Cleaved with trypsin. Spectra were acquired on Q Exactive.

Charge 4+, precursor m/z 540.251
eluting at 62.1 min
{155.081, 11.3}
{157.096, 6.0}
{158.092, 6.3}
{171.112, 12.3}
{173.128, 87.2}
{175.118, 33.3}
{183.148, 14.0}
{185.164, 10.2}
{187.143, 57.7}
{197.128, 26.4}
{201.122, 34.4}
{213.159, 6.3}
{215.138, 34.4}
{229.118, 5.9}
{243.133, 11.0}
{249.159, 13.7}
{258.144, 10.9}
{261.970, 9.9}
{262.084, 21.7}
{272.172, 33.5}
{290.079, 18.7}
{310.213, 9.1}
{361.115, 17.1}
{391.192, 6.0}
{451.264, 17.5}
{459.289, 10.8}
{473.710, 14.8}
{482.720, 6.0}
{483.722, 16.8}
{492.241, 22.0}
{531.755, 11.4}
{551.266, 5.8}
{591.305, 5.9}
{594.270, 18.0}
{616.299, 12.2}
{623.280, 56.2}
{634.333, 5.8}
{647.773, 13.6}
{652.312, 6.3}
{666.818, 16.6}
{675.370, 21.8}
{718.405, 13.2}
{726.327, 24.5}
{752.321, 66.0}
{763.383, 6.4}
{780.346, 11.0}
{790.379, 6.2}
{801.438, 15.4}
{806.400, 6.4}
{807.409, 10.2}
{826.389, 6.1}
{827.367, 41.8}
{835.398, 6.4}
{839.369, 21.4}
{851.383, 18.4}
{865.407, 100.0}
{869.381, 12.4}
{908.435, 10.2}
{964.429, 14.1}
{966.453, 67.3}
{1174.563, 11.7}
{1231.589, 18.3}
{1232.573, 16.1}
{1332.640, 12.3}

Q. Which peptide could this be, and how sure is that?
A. SLC(cam)EAAGHTGPLHTC(cam)DIYR, 0.99

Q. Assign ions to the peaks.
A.
158.092 y(1)-NH3
173.128 a(2)
175.118 y(1)
201.122 b(2)
361.115 internal C(cam)EA
451.264 y(3)
473.710 y(7)-H2O²⁺
482.720 y(7)²⁺
616.299 y(10)²⁺
666.818 y(11)²⁺
726.327 y(5)
790.379 y(14)-H2O²⁺
826.389 y(15)-NH3²⁺
827.367 y(6)
964.429 y(7)
1174.563 y(9)
1231.589 y(10)
1332.640 y(11)

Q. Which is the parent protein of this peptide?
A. Angiotensin-converting enzyme (MEDL_47279, A0A8S3TLU2), residues 1582 to 1600.

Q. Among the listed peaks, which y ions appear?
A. y1, y3, y5, y6, y7, y9, y10 and y11.

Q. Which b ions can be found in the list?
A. b2.

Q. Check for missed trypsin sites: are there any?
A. Count: 0.